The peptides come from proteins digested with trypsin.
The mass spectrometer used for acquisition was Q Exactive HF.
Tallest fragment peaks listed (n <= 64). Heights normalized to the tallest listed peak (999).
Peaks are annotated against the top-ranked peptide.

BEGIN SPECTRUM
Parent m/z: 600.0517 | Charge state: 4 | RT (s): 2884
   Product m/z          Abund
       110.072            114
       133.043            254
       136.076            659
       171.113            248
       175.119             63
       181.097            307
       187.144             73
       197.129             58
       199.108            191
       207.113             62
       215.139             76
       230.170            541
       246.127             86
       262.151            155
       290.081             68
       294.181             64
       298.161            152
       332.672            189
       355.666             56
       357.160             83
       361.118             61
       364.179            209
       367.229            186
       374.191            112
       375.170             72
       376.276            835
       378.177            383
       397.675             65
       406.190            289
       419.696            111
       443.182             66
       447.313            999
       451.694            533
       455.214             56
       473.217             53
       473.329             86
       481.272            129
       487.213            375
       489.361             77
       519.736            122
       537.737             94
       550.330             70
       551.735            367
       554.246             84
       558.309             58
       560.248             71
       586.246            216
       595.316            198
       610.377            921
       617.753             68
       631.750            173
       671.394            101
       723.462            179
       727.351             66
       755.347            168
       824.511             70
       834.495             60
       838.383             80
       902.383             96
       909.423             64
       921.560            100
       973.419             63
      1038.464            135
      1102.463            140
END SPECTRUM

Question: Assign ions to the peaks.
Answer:
y1 +K[TMT6plex]: 376.276
y2 +A: 447.313
y3 +Y: 610.377
y4 +I: 723.462
y5 +T: 824.511
y6 +P: 921.560
b1 +[TMT6plex]-H: 367.229
b2 +N: 481.272
b3 +N: 595.316
b3++: 298.161
b4 +C[Carbamidomethyl]: 755.347
b4++: 378.177
b5 +M[Oxidation]: 902.383
b5++: 451.694
b6 +A: 973.419
b6++: 487.213
b7 +E: 1102.463
b7++: 551.735
b8++ +C[Carbamidomethyl]: 631.750
b5-CH4SO: 838.383
b5-NH3++: 443.182
b6-CH4SO: 909.423
b7-CH4SO: 1038.464
a4: 727.351
internal-TP-CO: 171.113
internal-TP-H2O: 181.097
internal-LT-CO: 187.144
internal-LT-H2O: 197.129
internal-TP: 199.108
internal-LT: 215.139
internal-EC[Carbamidomethyl]: 290.081
internal-C[Carbamidomethyl]LT-H2O: 357.160
internal-AEC[Carbamidomethyl]: 361.118
internal-C[Carbamidomethyl]LT: 375.170
H immonium: 110.072
C(cam) immonium: 133.043
Y immonium: 136.076
whole tag: 230.170

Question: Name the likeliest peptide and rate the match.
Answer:
#1 [TMT6plex]-HNNC[Carbamidomethyl]M[Oxidation]AEC[Carbamidomethyl]LTPTIYAK[TMT6plex], 0.99